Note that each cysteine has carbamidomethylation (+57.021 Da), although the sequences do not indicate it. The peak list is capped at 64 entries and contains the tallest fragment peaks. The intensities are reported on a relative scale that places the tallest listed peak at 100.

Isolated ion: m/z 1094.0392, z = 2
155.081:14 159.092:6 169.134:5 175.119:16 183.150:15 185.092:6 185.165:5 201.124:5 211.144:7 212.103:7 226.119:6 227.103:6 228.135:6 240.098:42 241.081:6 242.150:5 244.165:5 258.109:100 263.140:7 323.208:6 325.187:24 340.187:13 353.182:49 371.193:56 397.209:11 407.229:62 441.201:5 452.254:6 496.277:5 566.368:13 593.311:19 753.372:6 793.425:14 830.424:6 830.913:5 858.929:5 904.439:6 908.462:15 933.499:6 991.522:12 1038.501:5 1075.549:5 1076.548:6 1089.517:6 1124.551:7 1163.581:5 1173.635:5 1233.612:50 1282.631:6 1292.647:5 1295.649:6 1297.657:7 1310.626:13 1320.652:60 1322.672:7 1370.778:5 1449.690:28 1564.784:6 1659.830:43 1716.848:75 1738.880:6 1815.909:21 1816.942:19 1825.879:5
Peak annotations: int(GP) at 155.08 | Imm-W at 159.09 | int(PL-CO) at 183.15 | int(SP) at 185.09 | int(SL) at 201.12 | int(PL) at 211.14 | b2-H2O at 240.10 | b2-NH3 at 241.08 | int(QI) at 242.15 | b2 at 258.11 | int(PLE) at 340.19 | b3-H2O at 353.18 | b3 at 371.19 | int(GPLE) at 397.21 | y3 at 407.23 | int(PVED) at 441.20 | b4-H2O at 452.25 | y4 at 593.31 | y6 at 793.43 | y14 2+ at 830.42 | y15 2+ at 858.93 | y10 at 1233.61 | y11 at 1320.65 | y12 at 1449.69 | y14 at 1659.83 | y15 at 1716.85 | y16 at 1815.91
Putative IDs:
* EQIVGPLESPVEDSLWPYK at M+1, probability 90%
PTMs: none
Formula: C101H152N22O32
Monoisotopic mass: 2185.0943 Da
Backbone bonds with an ion: 10 of 18
Taxon: Homo sapiens
Precursor neutral mass: 2186.064 Da (M+1 peak)
Residues whose order the peaks leave open: E1-Q2, P6-L7, P10-D13, S14-L15, P17-K19

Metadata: The sample was prepared from Homo sapiens. The sample: material: lung tissue; clinical group: lung adenocarcinoma tumor; method: nanoLC-MS/MS, Q Exactive Plus, data-dependent, label-free. The peptides result from digestion with trypsin. The fragments were produced by HCD.